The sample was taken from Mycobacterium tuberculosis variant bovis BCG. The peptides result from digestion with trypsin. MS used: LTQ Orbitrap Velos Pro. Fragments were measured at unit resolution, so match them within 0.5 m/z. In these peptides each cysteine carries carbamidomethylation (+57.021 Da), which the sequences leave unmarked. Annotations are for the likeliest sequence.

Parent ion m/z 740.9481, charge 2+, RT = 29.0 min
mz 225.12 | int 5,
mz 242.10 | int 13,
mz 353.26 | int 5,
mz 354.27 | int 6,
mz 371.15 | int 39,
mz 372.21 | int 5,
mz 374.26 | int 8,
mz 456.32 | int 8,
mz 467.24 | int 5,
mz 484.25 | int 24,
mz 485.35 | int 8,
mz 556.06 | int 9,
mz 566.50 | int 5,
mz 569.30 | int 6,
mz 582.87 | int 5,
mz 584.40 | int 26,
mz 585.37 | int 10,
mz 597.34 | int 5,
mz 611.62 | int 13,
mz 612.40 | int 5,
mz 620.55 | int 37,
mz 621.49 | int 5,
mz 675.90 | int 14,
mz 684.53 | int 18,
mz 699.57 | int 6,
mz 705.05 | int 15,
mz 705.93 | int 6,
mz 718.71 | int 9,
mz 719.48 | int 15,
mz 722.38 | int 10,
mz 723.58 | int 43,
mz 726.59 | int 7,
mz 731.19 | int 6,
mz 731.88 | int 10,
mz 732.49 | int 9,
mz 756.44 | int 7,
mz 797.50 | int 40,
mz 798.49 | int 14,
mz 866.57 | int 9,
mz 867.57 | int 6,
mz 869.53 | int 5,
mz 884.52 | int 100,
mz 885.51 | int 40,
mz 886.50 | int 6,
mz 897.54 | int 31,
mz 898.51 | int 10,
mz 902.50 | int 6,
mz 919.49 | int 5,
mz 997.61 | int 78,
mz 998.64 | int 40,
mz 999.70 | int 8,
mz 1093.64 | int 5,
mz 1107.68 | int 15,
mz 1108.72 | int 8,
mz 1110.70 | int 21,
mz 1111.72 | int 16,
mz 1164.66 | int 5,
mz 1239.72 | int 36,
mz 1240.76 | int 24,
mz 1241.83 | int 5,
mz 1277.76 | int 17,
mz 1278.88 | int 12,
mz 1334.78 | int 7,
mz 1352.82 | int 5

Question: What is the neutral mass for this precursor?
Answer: Applying (m/z − 1.00728) × 2 yields 1479.882 Da.

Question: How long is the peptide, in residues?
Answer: Its length is 14 residues.

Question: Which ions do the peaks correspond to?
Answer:
y4 374.26
y6 584.40
y8 797.50
y9 884.52
y10 997.61
y11 1110.70
y11^2 556.06
y12 1239.72
y12^2 620.55
b2 242.10
b3 371.15
b4 484.25
b5 597.34
b8 897.54
b10 1107.68
b11 1164.66
b11^2 582.87
b12 1277.76
b13 1334.78
y6-H2O 566.50
y9-H2O 866.57
y11-NH3 1093.64
b2-NH3 225.12
b3-H2O 353.26
b3-NH3 354.27
b4-NH3 467.24
a4 456.32
a5 569.30
a8 869.53
b6 or y13^2 684.53
precursor-H2O^2 731.88
b3 13C 372.21
b4 13C 485.35
y6 13C 585.37
y8 13C 798.49
y9 13C 885.51
b8 13C 898.51
y10 13C 998.64
b10 13C 1108.72
y11 13C 1111.72
y12 13C 1240.76
b12 13C 1278.88

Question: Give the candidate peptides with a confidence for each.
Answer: LQEIISGRPIGLGK
Est. probability: 0.99
Also possible: nothing close